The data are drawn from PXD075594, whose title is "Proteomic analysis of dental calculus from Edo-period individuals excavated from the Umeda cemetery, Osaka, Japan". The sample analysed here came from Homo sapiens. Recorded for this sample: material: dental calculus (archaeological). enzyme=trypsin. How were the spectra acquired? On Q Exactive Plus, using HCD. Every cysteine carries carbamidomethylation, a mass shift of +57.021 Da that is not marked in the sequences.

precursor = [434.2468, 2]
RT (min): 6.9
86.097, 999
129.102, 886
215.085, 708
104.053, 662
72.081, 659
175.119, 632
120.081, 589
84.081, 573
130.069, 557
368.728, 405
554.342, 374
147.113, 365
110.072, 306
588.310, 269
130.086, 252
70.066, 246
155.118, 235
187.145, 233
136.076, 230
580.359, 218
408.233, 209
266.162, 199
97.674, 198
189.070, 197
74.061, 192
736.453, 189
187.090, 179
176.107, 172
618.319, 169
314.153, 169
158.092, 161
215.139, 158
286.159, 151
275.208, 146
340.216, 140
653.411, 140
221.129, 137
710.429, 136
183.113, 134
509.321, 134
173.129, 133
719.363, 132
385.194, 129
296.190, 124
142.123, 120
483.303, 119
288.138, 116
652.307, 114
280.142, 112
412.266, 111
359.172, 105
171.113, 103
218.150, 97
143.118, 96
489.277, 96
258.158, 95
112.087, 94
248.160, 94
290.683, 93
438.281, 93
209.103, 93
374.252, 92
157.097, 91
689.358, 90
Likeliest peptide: [Delta:H(2)C(2)]-MGVAAHKK (0.75)
Measured neutral mass: 866.479 Da
Explained peaks: 147.113 = y1 | 275.208 = y2 | 412.266 = y3 | 483.303 = y4 | 554.342 = y5 | 653.411 = y6 | 710.429 = y7 | 215.085 = b2 | 314.153 = b3 | 385.194 = b4 | 129.102 = y1-H2O | 130.086 = y1-NH3 | 288.138 = b6-H2O 2+ | 130.069 = a1 | 187.090 = a2 | 286.159 = a3 | 280.142 = AAH internal | 408.233 = AAHK internal | 72.081 = V immonium | 84.081 = K-NH3 immonium | 104.053 = M immonium | 110.072 = H immonium